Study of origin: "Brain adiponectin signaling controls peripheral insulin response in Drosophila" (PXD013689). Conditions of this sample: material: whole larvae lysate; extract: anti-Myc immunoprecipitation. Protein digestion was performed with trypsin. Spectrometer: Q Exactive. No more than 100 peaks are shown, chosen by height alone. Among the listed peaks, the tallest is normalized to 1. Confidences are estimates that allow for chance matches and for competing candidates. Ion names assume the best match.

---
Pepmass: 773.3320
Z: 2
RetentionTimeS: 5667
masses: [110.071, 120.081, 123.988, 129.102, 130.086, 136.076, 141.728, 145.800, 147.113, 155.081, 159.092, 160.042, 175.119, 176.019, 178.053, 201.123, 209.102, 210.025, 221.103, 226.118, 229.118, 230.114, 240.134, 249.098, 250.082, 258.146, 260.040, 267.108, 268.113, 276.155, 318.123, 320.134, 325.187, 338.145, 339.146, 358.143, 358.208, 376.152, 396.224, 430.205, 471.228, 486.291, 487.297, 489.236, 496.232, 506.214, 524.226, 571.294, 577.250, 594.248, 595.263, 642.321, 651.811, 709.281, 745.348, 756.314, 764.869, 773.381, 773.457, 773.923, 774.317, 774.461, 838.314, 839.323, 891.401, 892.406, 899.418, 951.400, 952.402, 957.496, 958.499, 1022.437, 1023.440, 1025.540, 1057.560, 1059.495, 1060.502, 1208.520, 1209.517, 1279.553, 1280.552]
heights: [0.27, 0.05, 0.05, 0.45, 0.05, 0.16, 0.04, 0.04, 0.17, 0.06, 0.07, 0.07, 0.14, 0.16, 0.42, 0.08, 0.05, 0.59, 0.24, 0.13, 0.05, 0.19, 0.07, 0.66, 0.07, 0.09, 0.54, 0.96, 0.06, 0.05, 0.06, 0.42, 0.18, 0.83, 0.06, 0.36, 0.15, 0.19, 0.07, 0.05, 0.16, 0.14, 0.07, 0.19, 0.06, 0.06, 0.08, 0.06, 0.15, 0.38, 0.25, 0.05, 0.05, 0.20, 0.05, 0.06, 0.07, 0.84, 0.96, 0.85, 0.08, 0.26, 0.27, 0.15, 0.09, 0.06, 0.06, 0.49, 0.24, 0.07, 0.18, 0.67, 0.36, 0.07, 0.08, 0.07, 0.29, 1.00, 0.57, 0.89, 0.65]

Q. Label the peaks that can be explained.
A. 110.071 = imm H | 159.092 = imm W | 175.119 = y1 | 209.102 = internal-HA | 249.098 = b2-H2O | 267.108 = b2 | 268.113 = b2 13C | 318.123 = y2-NH3 | 320.134 = b3-H2O | 338.145 = b3 | 339.146 = b3 13C | 496.232 = a4 | 506.214 = b4-H2O | 524.226 = b4 | 577.250 = b5-H2O | 594.248 = y4 | 595.263 = b5 | 709.281 = y5 | 838.314 = y6 | 839.323 = y6 13C | 951.400 = y7 | 952.402 = y7 13C | 1022.437 = y8 | 1023.440 = y8 13C | 1208.520 = y9 | 1209.517 = y9 13C | 1279.553 = y10 | 1280.552 = y10 13C

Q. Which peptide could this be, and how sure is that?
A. EHAWALEDC[Carbamidomethyl]VC[Carbamidomethyl]R
Estimated confidence: 0.99

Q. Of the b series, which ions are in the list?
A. b2, b3, b4 and b5.